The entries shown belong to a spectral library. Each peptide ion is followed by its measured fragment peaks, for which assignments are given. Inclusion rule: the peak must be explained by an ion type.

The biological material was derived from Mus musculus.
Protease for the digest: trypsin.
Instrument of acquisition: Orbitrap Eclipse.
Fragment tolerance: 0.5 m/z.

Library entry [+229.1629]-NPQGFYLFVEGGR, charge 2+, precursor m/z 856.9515
272.15 87 y3-NH3
289.16 472 y3
316.21 533 a1
344.22 979 b1
418.16 90 y4
424.18 73 b2-NH3
441.28 71 b2
517.24 101 y5
541.32 71 a3
569.29 136 b3
626.41 132 b4
664.31 134 y6
745.44 97 a5
773.30 270 b5
777.38 128 y7
936.46 319 b6
940.57 157 y8
1049.49 227 b7
1144.53 377 y10
1145.34 88 y10 iso1
1196.60 120 b8
1255.67 77 y11-NH3
1272.62 132 y11
1352.66 72 y12-NH3
1369.67 999 y12
1370.67 222 y12 iso1
Match confidence: almost certain

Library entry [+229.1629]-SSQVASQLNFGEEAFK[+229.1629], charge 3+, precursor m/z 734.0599
376.28 988 y1
515.97 405 b8^2
523.25 593 y2
532.36 532 b3
594.47 548 y3
631.36 999 b4
632.49 260 b4 iso1
702.27 462 b5
703.17 256 b5 iso1
723.34 389 y4
789.33 396 b6
909.39 412 y6
917.39 415 b7
918.42 305 b7 iso1
Match confidence: almost certain